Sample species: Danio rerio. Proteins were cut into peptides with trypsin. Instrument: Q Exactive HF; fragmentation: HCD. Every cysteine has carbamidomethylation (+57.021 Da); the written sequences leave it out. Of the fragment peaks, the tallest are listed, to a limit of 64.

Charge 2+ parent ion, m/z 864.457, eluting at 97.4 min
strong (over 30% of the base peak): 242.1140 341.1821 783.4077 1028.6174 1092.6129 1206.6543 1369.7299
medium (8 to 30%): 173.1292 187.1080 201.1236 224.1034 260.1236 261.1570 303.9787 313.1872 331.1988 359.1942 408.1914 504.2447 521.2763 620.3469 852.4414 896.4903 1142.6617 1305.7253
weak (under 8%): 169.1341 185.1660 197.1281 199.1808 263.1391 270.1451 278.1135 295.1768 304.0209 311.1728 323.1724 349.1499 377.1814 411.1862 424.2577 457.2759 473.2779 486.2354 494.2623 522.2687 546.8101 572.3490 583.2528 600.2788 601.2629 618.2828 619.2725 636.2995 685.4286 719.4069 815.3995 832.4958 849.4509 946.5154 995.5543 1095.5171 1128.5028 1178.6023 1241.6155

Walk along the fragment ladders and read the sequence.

Neutral precursor mass: 1726.899 Da, from m/z 864.457 at charge 2+.

Reading the y ions from the C-terminus, with water plus a proton (19.018) as the start:
y2 261.1570: +242.1392 = a gap (could be E + L/I, or K + N, in either order)
y3 408.1914: +147.0344 = M(+15.99)
y4 521.2763: +113.0849 = L/I
y5 620.3469: +99.0706 = V
y6 783.4077: +163.0608 = Y
y7 896.4903: +113.0826 = L/I
y8 995.5543: +99.0640 = V
y9 1092.6129: +97.0586 = P
y10 1206.6543: +114.0414 = N
y11 1369.7299: +163.0756 = Y
Remainder from the last y ion to MH+: 358.18 = a gap (residues unknown)

b-ion series, N-terminus onward, starting at 1.007 (a proton):
b(n) 260.1236: +259.1163 = a gap (could be C(+57.02) + V, or K + M, or M + Q, in either order)
b(n) 359.1942: +99.0706 = V
b(n) 636.2995: +277.1053 = a gap (could be N + Y, in either order)

Sequence with mass gaps: <gap 259.1163>VYNPVLYVLM(ox)<gap 242.1392>. Leu and Ile weigh the same, so both are written L.

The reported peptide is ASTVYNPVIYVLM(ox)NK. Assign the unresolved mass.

- AST: calculated 259.117, observed 259.1163
- NK: calculated 242.138, observed 242.1392
Its calculated mass is 1726.896 Da, and the precursor gives 1726.899.

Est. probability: 0.99
Fragment matches: 169.1341 (int(PV-CO)) | 173.1292 (int(TV-CO)) | 197.1281 (int(PV)) | 201.1236 (int(TV)) | 242.1140 (b3-H2O) | 260.1236 (b3) | 261.1570 (y2) | 263.1391 (int(VY)) | 278.1135 (int(YN)) | 311.1728 (int(NPV)) | 331.1988 (a4) | 341.1821 (b4-H2O) | 359.1942 (b4) | 377.1814 (int(VYN)) | 408.1914 (y3) | 424.2577 (int(NPVI)) | 457.2759 (y4-CH4SO) | 473.2779 (int(PVIY)) | 504.2447 (b5-H2O) | 521.2763 (y4) | 546.8101 (y9++) | 572.3490 (int(PVIYV)) | 618.2828 (b6-H2O) | 619.2725 (b6-NH3) | 620.3469 (y5) | 636.2995 (b6) | 685.4286 (int(PVIYVL)) | 719.4069 (y6-CH4SO) | 783.4077 (y6) | 815.3995 (b8-NH3) | 832.4958 (y7-CH4SO) | 896.4903 (y7) | 995.5543 (y8) | 1028.6174 (y9-CH4SO) | 1092.6129 (y9) | 1142.6617 (y10-CH4SO) | 1206.6543 (y10) | 1305.7253 (y11-CH4SO) | 1369.7299 (y11)